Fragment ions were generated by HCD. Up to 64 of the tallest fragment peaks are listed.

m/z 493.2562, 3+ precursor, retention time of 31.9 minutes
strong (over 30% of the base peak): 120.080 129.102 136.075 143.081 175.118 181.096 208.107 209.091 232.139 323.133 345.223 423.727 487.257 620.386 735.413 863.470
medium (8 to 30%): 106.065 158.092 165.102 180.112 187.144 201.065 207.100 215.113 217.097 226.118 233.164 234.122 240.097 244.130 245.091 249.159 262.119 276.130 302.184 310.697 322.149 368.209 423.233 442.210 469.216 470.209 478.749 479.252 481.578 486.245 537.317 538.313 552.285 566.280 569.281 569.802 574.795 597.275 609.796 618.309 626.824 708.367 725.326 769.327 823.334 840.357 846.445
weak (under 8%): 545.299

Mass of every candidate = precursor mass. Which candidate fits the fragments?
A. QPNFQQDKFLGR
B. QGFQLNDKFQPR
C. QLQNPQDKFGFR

Answer: A (QPNFQQDKFLGR).

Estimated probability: 99%
Interpreted peaks:
| m/z | ion |
|---|---|
| 120.080 | immonium F |
| 158.092 | y1-NH3 |
| 175.118 | y1 |
| 208.107 | b2-H2O |
| 209.091 | b2-NH3 |
| 215.113 | y2-NH3 |
| 226.118 | b2 |
| 232.139 | y2 |
| 234.122 | int NF-CO |
| 244.130 | int DK |
| 262.119 | int NF |
| 302.184 | y5-NH3 2+ |
| 310.697 | y5 2+ |
| 322.149 | b3-H2O |
| 323.133 | b3-NH3 |
| 345.223 | y3 |
| 368.209 | y6 2+ |
| 423.233 | y7-H2O 2+ |
| 423.727 | y7-NH3 2+ |
| 469.216 | b4-H2O |
| 569.802 | y9 2+ |
| 597.275 | b5-H2O |
| 618.309 | y10-NH3 2+ |
| 620.386 | y5 |
| 626.824 | y10 2+ |
| 735.413 | y6 |
| 840.357 | b7-H2O |
| 846.445 | y7-NH3 |
| 863.470 | y7 |